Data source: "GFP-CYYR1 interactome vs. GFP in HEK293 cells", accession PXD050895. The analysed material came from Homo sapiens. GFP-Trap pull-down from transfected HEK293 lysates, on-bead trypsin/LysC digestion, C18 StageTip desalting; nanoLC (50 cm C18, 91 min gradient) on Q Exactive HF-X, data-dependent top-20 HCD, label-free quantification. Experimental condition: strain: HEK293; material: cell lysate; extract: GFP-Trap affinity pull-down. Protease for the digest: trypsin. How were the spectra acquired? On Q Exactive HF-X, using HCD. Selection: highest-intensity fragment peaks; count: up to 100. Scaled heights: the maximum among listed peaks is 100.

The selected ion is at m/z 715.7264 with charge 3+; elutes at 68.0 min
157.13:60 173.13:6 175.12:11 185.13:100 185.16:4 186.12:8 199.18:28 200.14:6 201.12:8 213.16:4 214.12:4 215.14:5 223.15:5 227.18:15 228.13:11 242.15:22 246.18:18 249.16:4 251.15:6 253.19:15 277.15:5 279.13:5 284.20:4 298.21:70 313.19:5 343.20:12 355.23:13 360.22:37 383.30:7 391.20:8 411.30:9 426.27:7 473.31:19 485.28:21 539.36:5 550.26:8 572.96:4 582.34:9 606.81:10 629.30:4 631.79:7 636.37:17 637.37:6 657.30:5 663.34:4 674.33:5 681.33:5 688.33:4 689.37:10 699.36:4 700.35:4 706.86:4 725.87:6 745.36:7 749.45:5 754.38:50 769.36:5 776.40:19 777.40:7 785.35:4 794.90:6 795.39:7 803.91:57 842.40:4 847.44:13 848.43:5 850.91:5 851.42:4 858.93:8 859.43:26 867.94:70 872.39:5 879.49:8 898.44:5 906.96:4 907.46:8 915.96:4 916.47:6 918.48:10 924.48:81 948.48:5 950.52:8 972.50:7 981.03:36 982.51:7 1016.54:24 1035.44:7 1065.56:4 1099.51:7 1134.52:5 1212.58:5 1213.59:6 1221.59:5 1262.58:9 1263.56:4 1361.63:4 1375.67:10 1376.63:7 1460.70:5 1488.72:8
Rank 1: LAILQVGNRDDSNLYINVK
Est. probability: 99%
Mods: none
Molecular formula: C94H157N27O30
Monoisotopic mass: 2144.1590 Da
Precursor mass error: -0.7 ppm
Matched intensity: 68%
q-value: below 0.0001
Protein match: C-1-tetrahydrofolate synthase, cytoplasmic (MTHFD1, P11586)
Protein's organism: Homo sapiens
Observed mass: 2144.157 Da
Fragment assignments: {"a(2)": 157.13, "b(2)": 185.13, "int. NV-CO": 186.12, "int. IL-CO": 199.18, "int. QV-CO": 200.14, "int. NV": 214.12, "int. IL": 227.18, "int. QV": 228.13, "int. LQ": 242.15, "y(2)": 246.18, "int. LY-CO": 249.16, "int. LY": 277.15, "b(3)": 298.21, "y(3)-NH3": 343.20, "int. ILQ": 355.23, "y(3)": 360.22, "a(4)": 383.30, "int. NLY": 391.20, "b(4)": 411.30, "int. AILQ": 426.27, "y(4)": 473.31, "b(5)": 539.36, "y(5)": 636.37, "y(12)(2+)": 725.87, "y(13)-H2O(2+)": 745.36, "y(6)": 749.45, "y(13)(2+)": 754.38, "y(14)-H2O(2+)": 794.90, "y(14)(2+)": 803.91, "y(15)-H2O(2+)": 858.93, "y(15)-NH3(2+)": 859.43, "y(15)(2+)": 867.94, "y(16)-NH3(2+)": 915.96, "y(16)-NH3(2+)+i": 916.47, "y(16)(2+)": 924.48, "y(8)": 950.52, "y(17)(2+)": 981.03, "y(18)(2+)": 1016.54, "y(9)": 1065.56}